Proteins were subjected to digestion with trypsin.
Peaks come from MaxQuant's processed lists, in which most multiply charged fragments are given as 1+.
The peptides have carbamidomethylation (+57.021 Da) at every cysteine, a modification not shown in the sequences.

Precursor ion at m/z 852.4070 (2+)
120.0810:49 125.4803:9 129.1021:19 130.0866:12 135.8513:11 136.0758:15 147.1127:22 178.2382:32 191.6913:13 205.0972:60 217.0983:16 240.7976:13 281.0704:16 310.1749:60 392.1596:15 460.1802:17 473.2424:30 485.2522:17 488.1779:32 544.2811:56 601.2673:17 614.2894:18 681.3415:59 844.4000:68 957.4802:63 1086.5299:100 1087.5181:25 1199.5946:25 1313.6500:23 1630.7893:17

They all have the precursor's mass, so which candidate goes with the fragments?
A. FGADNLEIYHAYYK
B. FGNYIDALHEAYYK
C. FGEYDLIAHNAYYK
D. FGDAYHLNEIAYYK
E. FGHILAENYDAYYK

A fits best.

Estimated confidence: 99%
Fragment matches: {"120.0810": "imm(F)", "129.1021": "y1-H2O", "130.0866": "y1-NH3", "136.0758": "imm(Y)", "147.1127": "y1", "205.0972": "b2", "310.1749": "y2", "473.2424": "y3", "485.2522": "int(IYHA)", "488.1779": "b5-NH3", "544.2811": "y4", "601.2673": "b6-NH3", "681.3415": "y5", "844.4000": "y6", "957.4802": "y7", "1086.5299": "y8", "1199.5946": "y9", "1313.6500": "y10"}